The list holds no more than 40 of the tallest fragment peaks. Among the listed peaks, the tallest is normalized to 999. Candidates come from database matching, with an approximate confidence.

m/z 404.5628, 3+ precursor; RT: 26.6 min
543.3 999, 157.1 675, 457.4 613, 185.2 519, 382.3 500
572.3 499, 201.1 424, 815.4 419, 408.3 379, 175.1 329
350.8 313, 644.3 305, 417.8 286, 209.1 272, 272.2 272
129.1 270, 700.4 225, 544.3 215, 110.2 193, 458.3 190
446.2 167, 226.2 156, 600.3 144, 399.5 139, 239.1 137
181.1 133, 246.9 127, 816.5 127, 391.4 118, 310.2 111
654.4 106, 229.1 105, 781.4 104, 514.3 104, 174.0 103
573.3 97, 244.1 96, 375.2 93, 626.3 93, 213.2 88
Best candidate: ALIVDKDNAPR [99%]
Modified residues: none | Bonds covered: 7 of 10 | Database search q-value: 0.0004 | Measured neutral mass: 1210.667 Da | Order not shown by the fragments: A1-L2, I3-V4, N8-A9
Peak assignments:
ion	m/z
y1	175.1
y2	272.2
y4	457.4
y4^2+	229.1
y5	572.3
y6	700.4
y6^2+	350.8
y7	815.4
y7^2+	408.3
y9^2+	514.3
b2	185.2
y1-H2O or a2	157.1
y4 M+1	458.3
y5 M+1	573.3
y7 M+1	816.5

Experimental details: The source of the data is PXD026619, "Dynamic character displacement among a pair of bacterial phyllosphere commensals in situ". The study covers Rhizobium sp. Leaf68 and Sphingomonas sp. Leaf257. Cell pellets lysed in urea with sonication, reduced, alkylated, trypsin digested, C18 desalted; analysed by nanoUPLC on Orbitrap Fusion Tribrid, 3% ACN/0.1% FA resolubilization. Proteolytic enzyme: trypsin. Mass spectrometer Orbitrap Fusion, fragmentation HCD. Fragment masses are of low resolution, good to about 0.5 m/z.